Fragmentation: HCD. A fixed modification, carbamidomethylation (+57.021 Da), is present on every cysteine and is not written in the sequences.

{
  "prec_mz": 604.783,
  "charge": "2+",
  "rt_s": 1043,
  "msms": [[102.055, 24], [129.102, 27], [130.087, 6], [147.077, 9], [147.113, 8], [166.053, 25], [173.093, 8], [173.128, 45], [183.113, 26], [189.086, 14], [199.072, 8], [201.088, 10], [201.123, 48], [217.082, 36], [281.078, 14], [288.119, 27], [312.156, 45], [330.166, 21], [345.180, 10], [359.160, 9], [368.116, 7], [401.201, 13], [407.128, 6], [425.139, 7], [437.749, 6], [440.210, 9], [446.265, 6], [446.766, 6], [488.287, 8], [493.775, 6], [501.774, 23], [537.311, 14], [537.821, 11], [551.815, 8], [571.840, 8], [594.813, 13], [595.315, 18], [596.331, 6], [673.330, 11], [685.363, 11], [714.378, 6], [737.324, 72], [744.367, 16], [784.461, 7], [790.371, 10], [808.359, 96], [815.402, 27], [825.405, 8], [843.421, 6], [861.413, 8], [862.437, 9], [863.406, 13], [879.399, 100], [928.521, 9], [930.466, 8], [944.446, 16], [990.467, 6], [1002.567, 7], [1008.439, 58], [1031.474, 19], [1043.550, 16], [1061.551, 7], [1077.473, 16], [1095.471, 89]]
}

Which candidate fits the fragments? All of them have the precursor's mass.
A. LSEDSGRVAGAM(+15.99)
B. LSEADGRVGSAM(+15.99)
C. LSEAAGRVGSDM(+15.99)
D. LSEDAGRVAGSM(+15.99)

C: LSEAAGRVGSDM(+15.99).

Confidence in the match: 99%
Peak assignments: E immonium 102.055; y1 166.053; int(EA-CO) 173.093; a2 173.128; b2-H2O 183.113; int(EA) 201.088; b2 201.123; y2-CH4SO 217.082; y2 281.078; int(SEA) 288.119; b3-H2O 312.156; b3 330.166; y3 368.116; b4 401.201; y4-H2O 407.128; y4 425.139; y9^2 440.210; y7-CH4SO 673.330; b7 685.363; y7 737.324; y8-CH4SO 744.367; y8 808.359; y9-CH4SO 815.402; y9 879.399; y10-CH4SO 944.446; y10 1008.439; y11-CH4SO 1031.474; y11-H2O 1077.473; y11 1095.471